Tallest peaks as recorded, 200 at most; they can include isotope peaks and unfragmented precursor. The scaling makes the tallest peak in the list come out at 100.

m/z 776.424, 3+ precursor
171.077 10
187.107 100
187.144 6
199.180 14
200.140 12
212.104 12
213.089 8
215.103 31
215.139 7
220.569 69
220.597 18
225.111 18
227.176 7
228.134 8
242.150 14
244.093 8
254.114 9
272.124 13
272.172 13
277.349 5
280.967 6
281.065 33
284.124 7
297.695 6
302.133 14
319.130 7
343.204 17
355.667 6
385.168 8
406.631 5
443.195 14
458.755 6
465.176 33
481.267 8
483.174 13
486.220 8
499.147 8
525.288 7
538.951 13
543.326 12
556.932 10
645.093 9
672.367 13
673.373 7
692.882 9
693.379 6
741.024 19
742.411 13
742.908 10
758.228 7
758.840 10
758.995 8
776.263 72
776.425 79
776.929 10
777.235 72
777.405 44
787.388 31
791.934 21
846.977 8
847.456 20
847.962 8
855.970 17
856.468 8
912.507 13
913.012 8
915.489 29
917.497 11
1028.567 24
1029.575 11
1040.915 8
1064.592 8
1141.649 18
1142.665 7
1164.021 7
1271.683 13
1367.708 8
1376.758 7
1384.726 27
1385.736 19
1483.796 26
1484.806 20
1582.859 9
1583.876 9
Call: DVSTTLQVVNELLKDETVAPR
P(correct): 0.99
Close rivals: none close
PTMs: none
Molecular formula: C100H171N27O36
Calculated mass: 2326.2380 Da
Intensity explained: 47%
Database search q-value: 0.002
From protein: Elongation factor 3A (YEF3, P16521)
Protein positions: 337-357
Assigned peaks:
| m/z | ion |
|---|---|
| 187.107 | a(2) |
| 187.144 | TL-28 internal |
| 199.180 | LL-28 internal |
| 200.140 | QV-28 internal |
| 215.103 | b(2) |
| 215.139 | TL internal |
| 227.176 | LL internal |
| 228.134 | QV internal |
| 242.150 | LQ internal |
| 244.093 | NE internal |
| 272.172 | y(2) |
| 284.124 | b(3)-18 |
| 302.133 | b(3) |
| 343.204 | y(3) |
| 385.168 | b(4)-18 |
| 486.220 | b(5)-18 |
| 543.326 | y(5) |
| 672.367 | y(6) |
| 673.373 | y(6) iso1 |
| 692.882 | y(12)^2 |
| 693.379 | y(12)^2 iso1 |
| 742.411 | y(13)^2 |
| 742.908 | y(13)^2 iso1 |
| 787.388 | y(7) |
| 791.934 | y(14)^2 |
| 846.977 | y(15)-18^2 |
| 847.456 | y(15)-17^2 |
| 847.962 | y(15)-17^2 iso1 |
| 855.970 | y(15)^2 |
| 856.468 | y(15)^2 iso1 |
| 912.507 | y(16)^2 |
| 913.012 | y(16)^2 iso1 |
| 915.489 | y(8) |
| 1028.567 | y(9) |
| 1029.575 | y(9) iso1 |
| 1141.649 | y(10) |
| 1367.708 | y(12)-17 |
| 1384.726 | y(12) |
| 1385.736 | y(12) iso1 |
| 1483.796 | y(13) |
| 1484.806 | y(13) iso1 |
| 1582.859 | y(14) |

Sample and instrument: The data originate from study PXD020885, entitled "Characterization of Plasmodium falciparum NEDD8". Biological source: Saccharomyces cerevisiae. Sample conditions: strain: BY4741; material: anti-HA immunoprecipitate of cell lysate; genotype: rub1 deletion expressing HA-tagged yeast Rub1; treatment: anti-HA immunoprecipitation; medium: YPD; extract: in-gel tryptic digest. The proteins had been digested by trypsin. Peptides were fragmented with HCD and the spectra were recorded on Q Exactive HF.